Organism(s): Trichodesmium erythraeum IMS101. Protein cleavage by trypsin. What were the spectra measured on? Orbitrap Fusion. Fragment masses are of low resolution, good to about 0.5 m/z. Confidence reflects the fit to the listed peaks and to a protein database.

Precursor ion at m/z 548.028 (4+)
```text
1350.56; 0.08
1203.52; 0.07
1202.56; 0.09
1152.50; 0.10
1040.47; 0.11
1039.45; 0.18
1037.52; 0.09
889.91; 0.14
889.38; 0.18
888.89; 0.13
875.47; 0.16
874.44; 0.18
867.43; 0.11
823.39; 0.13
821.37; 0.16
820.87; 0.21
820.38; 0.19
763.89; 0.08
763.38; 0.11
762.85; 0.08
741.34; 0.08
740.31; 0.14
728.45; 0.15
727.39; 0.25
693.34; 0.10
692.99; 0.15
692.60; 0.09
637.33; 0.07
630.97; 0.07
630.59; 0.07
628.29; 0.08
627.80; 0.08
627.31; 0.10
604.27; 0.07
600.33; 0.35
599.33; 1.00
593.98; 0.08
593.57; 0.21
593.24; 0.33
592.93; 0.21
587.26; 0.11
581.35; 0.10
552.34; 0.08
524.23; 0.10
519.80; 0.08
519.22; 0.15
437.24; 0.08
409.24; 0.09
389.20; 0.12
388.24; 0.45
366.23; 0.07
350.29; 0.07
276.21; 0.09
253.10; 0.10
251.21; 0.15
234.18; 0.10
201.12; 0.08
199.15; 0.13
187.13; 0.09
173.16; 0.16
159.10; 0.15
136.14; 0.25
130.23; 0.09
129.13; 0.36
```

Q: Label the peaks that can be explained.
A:
y2+ +SK	234.18
y4+ +PG	388.24
y6+ +PN	599.33
y7+ +K	727.39
y8+ +F	874.44
y11++ +TDY	627.31
y14++ +GVD	762.85
y15++ +D	820.87
y16++ +H	889.38
y16+++	593.24
y17+++ +L	630.59
y19+++ +SV	692.99
b2+ +LS	201.12
y1-H2O+	129.13
y6-H2O+	581.35
y12-H2O+	1350.56
a2+	173.16
a6+	637.33
b10++ or y9++	519.22
y9+ or b10+	1037.52
y10+ or b11+	1152.50
Imm-Y	136.14
y4+ 13C	389.20
y6+ 13C	600.33

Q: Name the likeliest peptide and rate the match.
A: {"LSVLHDGVDTDYFKPNPGSK": 0.99}

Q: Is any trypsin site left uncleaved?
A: Missed cleavages: none.